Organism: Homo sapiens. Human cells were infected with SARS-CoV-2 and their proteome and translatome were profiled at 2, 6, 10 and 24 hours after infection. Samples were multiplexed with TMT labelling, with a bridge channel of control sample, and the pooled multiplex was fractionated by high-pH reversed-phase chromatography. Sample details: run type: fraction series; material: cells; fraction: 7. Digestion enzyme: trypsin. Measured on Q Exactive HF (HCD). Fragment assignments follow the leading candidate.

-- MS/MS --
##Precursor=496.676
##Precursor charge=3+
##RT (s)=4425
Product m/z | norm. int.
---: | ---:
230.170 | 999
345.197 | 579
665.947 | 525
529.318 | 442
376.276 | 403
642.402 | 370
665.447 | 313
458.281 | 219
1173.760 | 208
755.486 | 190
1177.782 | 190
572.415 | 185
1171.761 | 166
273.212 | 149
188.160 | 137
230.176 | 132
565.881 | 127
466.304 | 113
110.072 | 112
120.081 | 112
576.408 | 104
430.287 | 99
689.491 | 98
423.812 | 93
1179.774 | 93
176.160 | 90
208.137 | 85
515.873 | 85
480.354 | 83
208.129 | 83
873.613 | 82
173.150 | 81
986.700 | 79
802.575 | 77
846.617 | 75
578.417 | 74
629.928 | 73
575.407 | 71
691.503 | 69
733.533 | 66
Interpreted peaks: 376.276 is y1 +K[TMT6plex], 733.533 is y2 +K[TMT6plex], 846.617 is y3 +L, 423.812 is y3++, 480.354 is y4++ +L, 515.873 is y5++ +A, 572.415 is y6++ +L, 345.197 is b1 +[TMT6plex]-D, 458.281 is b2 +L, 529.318 is b3 +A, 642.402 is b4 +L, 755.486 is b5 +L, 430.287 is a2, 230.170 is tag ion
Best hit: [TMT6plex]-DLALLK[TMT6plex]K[TMT6plex], probability 99%
Modified residues: a TMT 6/10/11-plex tag on the N-terminus, a TMT 6/10/11-plex tag on K6 and a TMT 6/10/11-plex tag on K7
Calculated mass: 1487.0055 Da
Matched intensity: 53%
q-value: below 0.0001
Precursor neutral mass: 1487.006 Da
Residues the ladder does not order: none